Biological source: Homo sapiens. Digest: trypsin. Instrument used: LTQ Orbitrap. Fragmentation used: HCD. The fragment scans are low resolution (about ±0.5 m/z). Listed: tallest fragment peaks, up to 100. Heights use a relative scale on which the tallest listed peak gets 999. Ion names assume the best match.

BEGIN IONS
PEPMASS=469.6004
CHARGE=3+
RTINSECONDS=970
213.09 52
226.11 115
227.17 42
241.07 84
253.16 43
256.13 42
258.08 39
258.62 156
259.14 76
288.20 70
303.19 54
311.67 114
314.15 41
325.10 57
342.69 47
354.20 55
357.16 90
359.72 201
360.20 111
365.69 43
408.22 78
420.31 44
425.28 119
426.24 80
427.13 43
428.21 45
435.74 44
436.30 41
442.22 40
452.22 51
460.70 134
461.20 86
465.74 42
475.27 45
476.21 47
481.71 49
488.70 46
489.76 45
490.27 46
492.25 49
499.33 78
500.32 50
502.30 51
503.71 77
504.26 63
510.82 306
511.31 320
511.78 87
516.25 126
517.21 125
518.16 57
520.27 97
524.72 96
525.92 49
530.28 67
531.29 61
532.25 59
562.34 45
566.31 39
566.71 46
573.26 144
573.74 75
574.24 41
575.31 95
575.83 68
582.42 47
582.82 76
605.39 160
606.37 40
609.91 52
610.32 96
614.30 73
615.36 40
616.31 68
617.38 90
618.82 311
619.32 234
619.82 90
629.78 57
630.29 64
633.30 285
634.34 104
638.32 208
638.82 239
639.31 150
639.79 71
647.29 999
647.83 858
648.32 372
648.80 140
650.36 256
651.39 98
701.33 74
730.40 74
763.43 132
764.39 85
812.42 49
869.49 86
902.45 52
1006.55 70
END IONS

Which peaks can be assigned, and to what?
y(2)+ +IR 288.20; y(3)+ +H 425.28; y(5)+ +PQ 650.36; y(6)+ +L 763.43; y(7)++ +R 460.70; y(8)++ +T 510.82; y(9)++ +E 575.31; y(10)++ +S 618.82; y(11)++ +G 647.29; b(3)+ +LGS 258.08; y(5)-NH3+ 633.30; y(5)-NH3+ iso1 634.34; y(5)+ iso1 651.39

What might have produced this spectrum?
LGSETRLPQHIR [secure, 99%]

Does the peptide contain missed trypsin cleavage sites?
1, after R6.

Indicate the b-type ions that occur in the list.
b3.

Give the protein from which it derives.
Ubiquitin carboxyl-terminal hydrolase 36 (USP36, Q9P275), residues 823 to 834.